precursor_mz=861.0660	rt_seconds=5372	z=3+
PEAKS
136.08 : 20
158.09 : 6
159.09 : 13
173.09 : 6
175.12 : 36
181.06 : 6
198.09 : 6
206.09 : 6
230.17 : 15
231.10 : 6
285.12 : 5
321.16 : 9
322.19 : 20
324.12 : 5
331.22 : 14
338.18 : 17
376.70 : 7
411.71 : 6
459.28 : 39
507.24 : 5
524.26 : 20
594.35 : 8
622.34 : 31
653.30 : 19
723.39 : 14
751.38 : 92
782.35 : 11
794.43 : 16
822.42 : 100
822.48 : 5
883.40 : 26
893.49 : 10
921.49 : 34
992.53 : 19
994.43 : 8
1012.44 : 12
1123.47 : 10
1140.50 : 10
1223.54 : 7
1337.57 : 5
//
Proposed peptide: (tmt)-TQYEAVATSNM(ox)QETEEWYR
How sure: 99%
Modifications: a TMT 6/10/11-plex tag on the N-terminus and oxidation on M11; Elemental formula: C108[13C]4H166N27[15N]O40S; Intensity explained: 90%; Backbone bonds with an ion: 15 of 18; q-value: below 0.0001; Source protein: Glial fibrillary acidic protein (Gfap, P03995); Measured neutral mass: 2580.176 Da; Stretches of unproven order: T8-M11
Fragment annotation: imm(Y) = 136.08 | y(1)-NH3 = 158.09 | imm(W) = 159.09 | int. AT = 173.09 | y(1) = 175.12 | intact tag = 230.17 | int. ET = 231.10 | y(2)-NH3 = 321.16 | b(1) = 331.22 | y(2) = 338.18 | b(2) = 459.28 | y(3)-NH3 = 507.24 | y(3) = 524.26 | a(3) = 594.35 | b(3) = 622.34 | y(4) = 653.30 | a(4) = 723.39 | b(4) = 751.38 | y(5) = 782.35 | a(5) = 794.43 | b(5) = 822.42 | y(6) = 883.40 | a(6) = 893.49 | b(6) = 921.49 | b(7) = 992.53 | y(7)-H2O = 994.43 | y(7) = 1012.44 | y(8)-NH3 = 1123.47 | y(8) = 1140.50 | y(9)-CH4SO = 1223.54 | y(10)-CH4SO = 1337.57

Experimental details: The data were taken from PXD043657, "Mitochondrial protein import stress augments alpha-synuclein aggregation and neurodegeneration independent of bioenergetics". The sample originates from Mus musculus. Sample details: material: spinal cord, Triton X-100 insoluble fraction; extract: 0.5% Triton X-100 insoluble fraction. Proteolysis was carried out with trypsin. The instrument used was Orbitrap Fusion Lumos.